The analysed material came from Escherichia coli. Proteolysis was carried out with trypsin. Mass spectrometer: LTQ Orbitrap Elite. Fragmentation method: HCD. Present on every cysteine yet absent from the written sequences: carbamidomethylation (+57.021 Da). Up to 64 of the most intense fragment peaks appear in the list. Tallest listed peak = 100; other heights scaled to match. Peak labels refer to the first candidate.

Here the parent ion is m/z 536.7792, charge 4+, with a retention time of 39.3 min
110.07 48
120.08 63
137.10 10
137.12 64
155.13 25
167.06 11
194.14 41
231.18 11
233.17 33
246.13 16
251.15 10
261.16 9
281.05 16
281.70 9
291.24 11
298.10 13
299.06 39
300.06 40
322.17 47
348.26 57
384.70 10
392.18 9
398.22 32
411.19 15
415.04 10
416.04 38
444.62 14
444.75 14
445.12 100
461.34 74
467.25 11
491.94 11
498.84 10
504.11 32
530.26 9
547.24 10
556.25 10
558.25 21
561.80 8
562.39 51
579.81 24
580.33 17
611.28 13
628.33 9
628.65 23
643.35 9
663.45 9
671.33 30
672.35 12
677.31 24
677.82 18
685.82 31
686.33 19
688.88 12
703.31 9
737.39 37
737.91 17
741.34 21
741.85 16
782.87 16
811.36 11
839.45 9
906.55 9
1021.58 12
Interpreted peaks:
m/z 155.13: y1 +K(+8.01)
m/z 291.24: y2 +K(+8.01)
m/z 348.26: y3 +G
m/z 461.34: y4 +L
m/z 231.18: y4 2+
m/z 562.39: y5 +T
m/z 281.70: y5 2+
m/z 579.81: y10 2+
m/z 737.39: y13 2+ +PAF
m/z 491.94: y13 3+
m/z 628.65: y16 3+ +HCL
m/z 261.16: b2 +FL
m/z 398.22: b3 +H
m/z 558.25: b4 +C
m/z 671.33: b5 +L
m/z 384.70: b6 2+ +P
m/z 677.31: b11 2+
m/z 741.34: b12 2+ +Q
m/z 137.12: y1-H2O
m/z 444.75: y8-H2O 2+
m/z 233.17: a2
m/z 530.26: a4
m/z 194.14: GK(+8.01) internal
m/z 251.15: LH internal
m/z 298.10: HC internal
m/z 411.19: LHC internal
m/z 110.07: H immonium
m/z 120.08: F immonium
Peptide: FLHCLPAFHDDQTTLGK(+8.01)K(+8.01) [almost certain]
Modified residues: a heavy SILAC label on K17 and a heavy SILAC label on K18
Molecular formula: C84[13C]12H146N22[15N]4O27S
Monoisotopic mass: 2143.0855 Da
Cleavages seen: 13 of 17
Protein match: Ornithine carbamoyltransferase (argI, Q8XCB8)
Protein positions: 271-288
Species: Escherichia coli
Neutral mass: 2143.088 Da